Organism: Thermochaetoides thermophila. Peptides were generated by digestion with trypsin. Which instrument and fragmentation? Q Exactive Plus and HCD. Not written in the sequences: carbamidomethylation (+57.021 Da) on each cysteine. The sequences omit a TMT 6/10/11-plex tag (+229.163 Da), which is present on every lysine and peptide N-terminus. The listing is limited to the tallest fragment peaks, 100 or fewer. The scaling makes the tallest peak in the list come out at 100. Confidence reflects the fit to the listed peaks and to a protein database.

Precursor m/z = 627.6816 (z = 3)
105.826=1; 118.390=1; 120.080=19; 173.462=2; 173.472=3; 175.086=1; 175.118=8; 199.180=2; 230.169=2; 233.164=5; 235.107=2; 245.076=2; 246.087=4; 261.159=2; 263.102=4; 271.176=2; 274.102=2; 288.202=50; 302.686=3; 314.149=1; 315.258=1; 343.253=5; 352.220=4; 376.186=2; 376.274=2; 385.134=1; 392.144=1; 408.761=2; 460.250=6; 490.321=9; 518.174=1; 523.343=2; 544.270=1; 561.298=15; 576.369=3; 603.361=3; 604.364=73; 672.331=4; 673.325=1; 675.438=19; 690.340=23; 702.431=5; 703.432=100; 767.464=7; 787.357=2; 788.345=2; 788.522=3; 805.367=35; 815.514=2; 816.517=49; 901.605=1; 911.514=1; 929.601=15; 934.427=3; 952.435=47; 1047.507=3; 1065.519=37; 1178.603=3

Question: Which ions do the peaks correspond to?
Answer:
ion	m/z
y1	175.118
y2	288.202
y4	460.250
y5	561.298
y6	690.340
y7	805.367
y8	952.435
y9	1065.519
y10	1178.603
b1	343.253
b2	490.321
b3	604.364
b4	703.432
b5	816.517
b6	929.601
y2-NH3	271.176
y5-NH3	544.270
y6-H2O	672.331
y7-H2O	787.357
y7-NH3	788.345
y8-H2O	934.427
y9-H2O	1047.507
a1	315.258
a3	576.369
a4	675.438
a5	788.522
a6	901.605
int(LF-CO)	233.164
int(FD-CO)	235.107
int(DE)	245.076
int(LF)	261.159
int(FD)	263.102
int(TGD)	274.102
int(LFD)	376.186
int(FDE)	392.144
imm. F	120.080
tag ion	230.169

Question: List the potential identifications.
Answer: LFNVILFDETGDIR (0.99)